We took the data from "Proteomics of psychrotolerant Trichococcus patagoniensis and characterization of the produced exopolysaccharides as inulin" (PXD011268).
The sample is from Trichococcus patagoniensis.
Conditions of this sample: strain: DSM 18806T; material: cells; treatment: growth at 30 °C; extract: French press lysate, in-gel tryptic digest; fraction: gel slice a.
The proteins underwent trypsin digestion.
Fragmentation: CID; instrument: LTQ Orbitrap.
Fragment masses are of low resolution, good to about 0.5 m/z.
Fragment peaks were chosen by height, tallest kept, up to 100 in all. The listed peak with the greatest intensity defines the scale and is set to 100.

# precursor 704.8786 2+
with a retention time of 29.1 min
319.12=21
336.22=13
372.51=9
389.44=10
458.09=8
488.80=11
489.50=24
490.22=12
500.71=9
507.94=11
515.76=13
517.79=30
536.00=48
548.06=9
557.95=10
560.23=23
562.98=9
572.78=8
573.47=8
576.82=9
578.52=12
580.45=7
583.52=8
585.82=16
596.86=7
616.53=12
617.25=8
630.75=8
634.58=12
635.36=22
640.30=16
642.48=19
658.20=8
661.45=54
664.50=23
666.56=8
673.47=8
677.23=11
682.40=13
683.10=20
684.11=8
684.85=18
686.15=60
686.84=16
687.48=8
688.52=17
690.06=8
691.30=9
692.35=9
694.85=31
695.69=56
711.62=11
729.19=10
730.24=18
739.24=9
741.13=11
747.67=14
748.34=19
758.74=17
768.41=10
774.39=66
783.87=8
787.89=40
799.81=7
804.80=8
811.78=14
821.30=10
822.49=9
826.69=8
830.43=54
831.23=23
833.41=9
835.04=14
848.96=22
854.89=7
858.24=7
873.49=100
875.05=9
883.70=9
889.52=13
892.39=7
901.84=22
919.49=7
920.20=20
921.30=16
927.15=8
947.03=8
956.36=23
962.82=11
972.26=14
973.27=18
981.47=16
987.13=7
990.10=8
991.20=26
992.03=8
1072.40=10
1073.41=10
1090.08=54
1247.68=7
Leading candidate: YGDTVVLTAAVGSR
Confidence in the match: very strong
Close rivals: none in contention
Calculated mass: 1407.7358 Da
Bond coverage: 6 of 13
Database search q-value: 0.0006
Protein: Polyribonucleotide nucleotidyltransferase (pnp, A0A2T5IRH4)
Position in protein: 35-48
Precursor neutral mass: 1407.743 Da
Residues whose order the peaks leave open: Y1-D3, T4-V5, A9-V11, G12-R14
Fragment matches: y9 at 873.49 | y8 at 774.39 | prec-18^2+ at 695.69 | y7 at 661.45 | b5 at 536.00 | y6 at 560.23 | b6 at 635.36 | y3 at 319.12 | b7 at 748.34 | b7-18 at 730.24 | b3 at 336.22 | b6-18 at 617.25 | a9 at 892.39